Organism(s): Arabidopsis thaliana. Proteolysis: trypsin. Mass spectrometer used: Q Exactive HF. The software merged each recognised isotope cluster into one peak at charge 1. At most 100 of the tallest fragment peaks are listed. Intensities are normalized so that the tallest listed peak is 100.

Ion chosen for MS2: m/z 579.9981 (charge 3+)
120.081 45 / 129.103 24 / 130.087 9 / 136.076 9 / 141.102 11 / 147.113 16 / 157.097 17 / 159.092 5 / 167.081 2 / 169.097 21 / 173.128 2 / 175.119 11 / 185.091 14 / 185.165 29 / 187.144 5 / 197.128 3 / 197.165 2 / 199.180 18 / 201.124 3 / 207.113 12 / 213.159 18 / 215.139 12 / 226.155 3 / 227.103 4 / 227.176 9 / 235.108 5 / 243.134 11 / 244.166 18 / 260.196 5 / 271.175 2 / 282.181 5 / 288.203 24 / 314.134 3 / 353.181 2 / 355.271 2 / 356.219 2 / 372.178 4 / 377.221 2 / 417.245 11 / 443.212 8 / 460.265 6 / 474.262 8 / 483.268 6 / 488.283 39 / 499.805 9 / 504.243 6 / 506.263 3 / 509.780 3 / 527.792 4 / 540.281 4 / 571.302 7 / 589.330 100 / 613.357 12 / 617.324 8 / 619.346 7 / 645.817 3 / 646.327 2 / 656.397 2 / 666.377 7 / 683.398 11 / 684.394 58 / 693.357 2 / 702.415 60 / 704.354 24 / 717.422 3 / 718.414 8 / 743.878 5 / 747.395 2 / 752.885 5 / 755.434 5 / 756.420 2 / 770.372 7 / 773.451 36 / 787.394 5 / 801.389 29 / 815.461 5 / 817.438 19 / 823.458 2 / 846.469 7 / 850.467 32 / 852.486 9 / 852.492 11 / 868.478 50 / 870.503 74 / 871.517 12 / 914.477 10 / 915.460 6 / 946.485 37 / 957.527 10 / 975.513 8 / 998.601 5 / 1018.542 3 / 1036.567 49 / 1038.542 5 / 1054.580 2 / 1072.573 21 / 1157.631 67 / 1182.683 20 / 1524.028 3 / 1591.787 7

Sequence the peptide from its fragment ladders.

The precursor has m/z 579.9981 and charge 3+, which gives a neutral mass of 1736.972 Da.

Start at 19.018 (water plus a proton) and follow the y series from the C-terminus:
y1 175.119: +156.101 = R
y2 288.203: +113.084 = L/I
y3 417.245: +129.042 = E
y4 488.283: +71.038 = A
y5 589.330: +101.047 = T
y6 702.415: +113.085 = L/I
y7 773.451: +71.036 = A
y8 870.503: +97.052 = P
y9 957.527: +87.024 = S
y10 1054.580: +97.053 = P
Remaining mass between the last y ion and MH+: 683.40 = residues not identified by this step

b ions, from the N-terminus, starting at a proton (1.007):
b 355.271: +354.264 = residues not identified by this step
b 613.357: +258.086 = a mass that would fit E + E
b 684.394: +71.037 = A
b 868.478: +184.084 = a gap that could be P + S
b 1036.567: +168.089 = a gap that could be A + P

Reading, N- to C-terminus: <gap 354.264><gap 258.086>APSPALTAELR (unresolved stretches are given as masses). I and L are not distinguished.

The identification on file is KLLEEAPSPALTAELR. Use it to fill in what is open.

354.264 = KLL (calculated 354.263)
258.086 = EE (calculated 258.085)
Calculated mass 1736.967 Da; observed 1736.972 Da.

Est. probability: 0.99
Assigned peaks: 175.119 y1, 288.203 y2, 417.245 y3, 488.283 y4, 589.330 y5, 702.415 y6, 773.451 y7, 870.503 y8, 957.527 y9, 1054.580 y10, 355.271 b3, 613.357 b5, 684.394 b6, 868.478 b8, 483.268 b9(2+), 1036.567 b10, 271.175 y2-NH3, 755.434 y7-H2O, 756.420 y7-NH3, 852.492 y8-H2O, 666.377 b6-H2O, 850.467 b8-H2O, 474.262 b9-H2O(2+), 509.780 b10-H2O(2+), 656.397 a6, 141.102 int(AP-CO), 157.097 int(PS-CO), 167.081 int(PS-H2O), 169.097 int(AP), 185.091 int(PS), 187.144 int(LT-CO), 197.128 int(LT-H2O), 199.180 int(LL-CO), 215.139 int(LT), 227.176 int(LL), 243.134 int(LE), 282.181 int(PAL), 353.181 int(APSP), 356.219 int(LLE), 372.178 int(LEE), 443.212 int(LEEA)